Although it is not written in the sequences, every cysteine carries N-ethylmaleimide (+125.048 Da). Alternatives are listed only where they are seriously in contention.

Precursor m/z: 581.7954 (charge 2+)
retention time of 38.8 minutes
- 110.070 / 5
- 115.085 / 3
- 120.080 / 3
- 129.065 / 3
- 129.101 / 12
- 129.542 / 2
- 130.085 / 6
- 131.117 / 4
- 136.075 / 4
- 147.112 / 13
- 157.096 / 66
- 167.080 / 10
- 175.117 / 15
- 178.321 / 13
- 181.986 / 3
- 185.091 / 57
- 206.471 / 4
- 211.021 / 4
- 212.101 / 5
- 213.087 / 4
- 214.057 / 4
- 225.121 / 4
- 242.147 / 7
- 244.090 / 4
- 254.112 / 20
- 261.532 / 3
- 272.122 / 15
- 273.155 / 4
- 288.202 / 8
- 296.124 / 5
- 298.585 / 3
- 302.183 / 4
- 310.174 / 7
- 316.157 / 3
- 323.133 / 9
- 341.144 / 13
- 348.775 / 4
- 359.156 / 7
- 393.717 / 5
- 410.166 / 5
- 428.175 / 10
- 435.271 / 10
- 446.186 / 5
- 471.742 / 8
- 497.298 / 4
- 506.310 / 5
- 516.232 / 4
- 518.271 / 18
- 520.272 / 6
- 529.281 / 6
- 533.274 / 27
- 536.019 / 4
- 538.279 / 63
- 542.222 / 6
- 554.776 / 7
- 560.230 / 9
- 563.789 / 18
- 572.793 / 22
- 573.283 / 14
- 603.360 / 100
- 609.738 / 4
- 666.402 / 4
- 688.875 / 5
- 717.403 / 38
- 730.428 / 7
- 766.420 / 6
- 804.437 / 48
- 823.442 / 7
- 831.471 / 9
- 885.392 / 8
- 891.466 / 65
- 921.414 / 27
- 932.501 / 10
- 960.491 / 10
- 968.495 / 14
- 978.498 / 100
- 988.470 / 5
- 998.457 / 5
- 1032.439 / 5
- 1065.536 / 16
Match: SPSSSNPAFLR
Posterior probability: 0.99
Calculated monoisotopic mass: 1161.5778 Da; Backbone bonds with an ion: 10 of 10; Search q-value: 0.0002; Protein: Uncharacterized protein (FGENESH: predicted gene_12.69, A0A0K3CM61); Location: 40-50; Taxon: Rhodotorula toruloides; Observed mass: 1161.576 Da
What each peak is: 120.080 imm(F), 157.096 a2+, 167.080 b2-H2O+, 175.117 y1+, 185.091 b2+, 212.101 int. NP, 254.112 b3-H2O+, 272.122 b3+, 288.202 y2+, 302.183 y5++, 341.144 b4-H2O+, 359.156 b4+, 393.717 y7-H2O++, 428.175 b5-H2O+, 435.271 y3+, 446.186 b5+, 506.310 y4+, 538.279 y10++, 542.222 b6-H2O+, 560.230 b6+, 572.793 precursor-H2O++, 573.283 precursor-NH3++, 603.360 y5+, 717.403 y6+, 804.437 y7+, 891.466 y8+, 960.491 y9-H2O+, 978.498 y9+, 988.470 b10+

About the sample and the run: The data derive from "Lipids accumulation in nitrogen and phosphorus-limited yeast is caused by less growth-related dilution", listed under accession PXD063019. Species listed for the study: Yarrowia lipolytica and Rhodotorula toruloides. Recorded for this sample: strain: IFO0880; material: cells; method: label-free data-dependent acquisition, Orbitrap Fusion Lumos. The protease used was trypsin. Frag. method: HCD.